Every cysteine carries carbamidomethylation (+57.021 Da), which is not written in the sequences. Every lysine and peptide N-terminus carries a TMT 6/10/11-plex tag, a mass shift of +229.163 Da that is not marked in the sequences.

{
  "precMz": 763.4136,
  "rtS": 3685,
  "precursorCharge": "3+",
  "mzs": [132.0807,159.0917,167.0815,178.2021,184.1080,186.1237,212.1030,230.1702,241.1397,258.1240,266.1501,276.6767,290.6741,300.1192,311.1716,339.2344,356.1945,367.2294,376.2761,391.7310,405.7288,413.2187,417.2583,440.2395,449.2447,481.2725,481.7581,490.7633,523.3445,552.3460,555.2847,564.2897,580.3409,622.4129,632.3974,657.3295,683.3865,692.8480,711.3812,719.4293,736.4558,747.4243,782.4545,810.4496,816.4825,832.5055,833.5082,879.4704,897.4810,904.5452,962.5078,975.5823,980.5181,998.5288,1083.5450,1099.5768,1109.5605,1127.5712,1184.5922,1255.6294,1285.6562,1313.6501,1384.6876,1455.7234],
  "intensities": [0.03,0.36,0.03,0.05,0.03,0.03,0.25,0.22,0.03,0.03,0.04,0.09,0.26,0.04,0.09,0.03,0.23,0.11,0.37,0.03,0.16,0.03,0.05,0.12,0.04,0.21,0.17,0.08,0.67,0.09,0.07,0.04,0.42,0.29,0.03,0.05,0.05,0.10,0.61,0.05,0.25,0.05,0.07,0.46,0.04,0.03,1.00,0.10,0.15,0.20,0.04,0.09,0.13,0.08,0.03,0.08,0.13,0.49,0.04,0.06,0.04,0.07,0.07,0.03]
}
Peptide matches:
- HNVMVSTEWAAPNVFK: 99%
Calculated monoisotopic mass: 2287.2189 Da | Explained intensity: 91% | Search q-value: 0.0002 | Measured neutral mass: 2287.219 Da | Residues whose order the peaks leave open: none
Fragment annotation:
mz,ion
159.0917,immonium W
184.1080,PN-CO internal
212.1030,PN internal
230.1702,intact tag
241.1397,b2 2+
258.1240,WA internal
290.6741,b3 2+
311.1716,PNV internal
339.2344,a1
356.1945,b4 2+
367.2294,b1
376.2761,y1
405.7288,b5 2+
417.2583,y5 2+
440.2395,b6-H2O 2+
449.2447,b6 2+
481.2725,b2
490.7633,b7-H2O 2+
523.3445,y2
552.3460,a3
555.2847,b8-H2O 2+
564.2897,b8 2+
580.3409,b3
622.4129,y3
657.3295,b9 2+
683.3865,a4
692.8480,b10 2+
711.3812,b4
719.4293,y4-NH3
736.4558,y4
782.4545,a5
810.4496,b5
816.4825,y5-NH3
833.5082,y5
879.4704,b6-H2O
897.4810,b6
904.5452,y6
975.5823,y7
980.5181,b7-H2O
998.5288,b7
1099.5768,a8
1109.5605,b8-H2O
1127.5712,b8
1285.6562,a9
1313.6501,b9
1384.6876,b10
1455.7234,b11

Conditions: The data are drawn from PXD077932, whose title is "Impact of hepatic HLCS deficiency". Sample origin: Mus musculus. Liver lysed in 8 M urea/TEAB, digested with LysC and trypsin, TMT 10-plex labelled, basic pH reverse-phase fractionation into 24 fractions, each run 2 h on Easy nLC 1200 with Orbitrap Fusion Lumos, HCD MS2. Experimental condition: run type: fraction series; material: liver; genotype: Hlcs floxed; time: 24 h fasted; tmt mix: eGFP-injected control and iCre-injected Hlcs liver knockout; fraction: 11. Digestion was done with trypsin. Recorded with HCD fragmentation (instrument: Orbitrap Fusion Lumos).